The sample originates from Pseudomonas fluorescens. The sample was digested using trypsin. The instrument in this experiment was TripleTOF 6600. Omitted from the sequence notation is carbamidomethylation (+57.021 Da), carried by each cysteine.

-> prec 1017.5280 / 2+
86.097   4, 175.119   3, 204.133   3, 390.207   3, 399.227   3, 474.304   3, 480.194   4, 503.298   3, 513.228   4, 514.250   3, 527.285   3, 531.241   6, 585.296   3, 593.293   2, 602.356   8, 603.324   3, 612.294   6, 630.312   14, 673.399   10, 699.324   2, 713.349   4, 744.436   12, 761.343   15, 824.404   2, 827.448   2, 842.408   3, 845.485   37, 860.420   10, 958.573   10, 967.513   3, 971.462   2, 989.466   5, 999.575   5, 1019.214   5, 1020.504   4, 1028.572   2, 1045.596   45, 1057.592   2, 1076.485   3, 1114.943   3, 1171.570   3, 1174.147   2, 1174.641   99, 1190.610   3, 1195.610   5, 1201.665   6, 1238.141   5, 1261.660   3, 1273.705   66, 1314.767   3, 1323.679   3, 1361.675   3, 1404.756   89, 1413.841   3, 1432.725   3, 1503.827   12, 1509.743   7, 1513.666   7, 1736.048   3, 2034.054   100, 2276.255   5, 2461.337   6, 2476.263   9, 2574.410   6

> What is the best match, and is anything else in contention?
TGSLGDVMVESITAAQTVVR (prob. 99%)

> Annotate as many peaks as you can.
[(175.119, "y1"), (474.304, "y4"), (602.356, "y5"), (673.399, "y6"), (744.436, "y7"), (845.485, "y8"), (958.573, "y9"), (1045.596, "y10"), (1174.641, "y11"), (1273.705, "y12"), (1404.756, "y13"), (1503.827, "y14"), (531.241, "b6"), (630.312, "b7"), (761.343, "b8"), (860.420, "b9"), (989.466, "b10"), (1076.485, "b11"), (1361.675, "b14"), (1432.725, "b15"), (1028.572, "y10-NH3"), (513.228, "b6-H2O"), (612.294, "b7-H2O"), (842.408, "b9-H2O"), (971.462, "b10-H2O"), (1171.570, "b12-H2O"), (2034.054, "parent"), (86.097, "imm(L/I)")]

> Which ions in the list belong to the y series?
y1, y4, y5, y6, y7, y8, y9, y10, y11, y12, y13 and y14.